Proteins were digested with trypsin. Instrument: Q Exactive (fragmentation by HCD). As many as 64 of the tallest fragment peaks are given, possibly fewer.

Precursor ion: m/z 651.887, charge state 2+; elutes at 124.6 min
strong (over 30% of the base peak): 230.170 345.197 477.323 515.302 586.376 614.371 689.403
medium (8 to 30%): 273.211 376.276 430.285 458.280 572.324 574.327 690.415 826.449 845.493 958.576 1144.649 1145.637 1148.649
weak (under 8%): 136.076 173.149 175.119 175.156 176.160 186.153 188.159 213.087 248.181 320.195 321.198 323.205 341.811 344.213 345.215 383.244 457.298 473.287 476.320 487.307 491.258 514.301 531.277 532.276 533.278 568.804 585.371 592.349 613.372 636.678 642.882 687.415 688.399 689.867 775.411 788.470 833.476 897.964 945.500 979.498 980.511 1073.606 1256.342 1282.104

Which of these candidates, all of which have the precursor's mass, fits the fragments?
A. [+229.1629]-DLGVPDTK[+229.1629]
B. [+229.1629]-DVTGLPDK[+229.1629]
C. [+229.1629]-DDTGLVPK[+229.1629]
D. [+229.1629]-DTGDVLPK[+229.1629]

A fits best.

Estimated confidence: high, 99%
Peak labels: 689.403 is y4 | 515.302 is b3 | 477.323 is y2 | 614.371 is b4 | 345.197 is b1 | 230.170 is cleaved tag | 586.376 is a4 | 826.449 is b6 | 376.276 is y1 | 458.280 is b2 | 845.493 is y6 | 958.576 is y7 | 430.285 is a2 | 788.470 is y5 | 592.349 is y3 | 642.882 is precursor-H2O++ | 487.307 is a3 | 213.087 is internal PD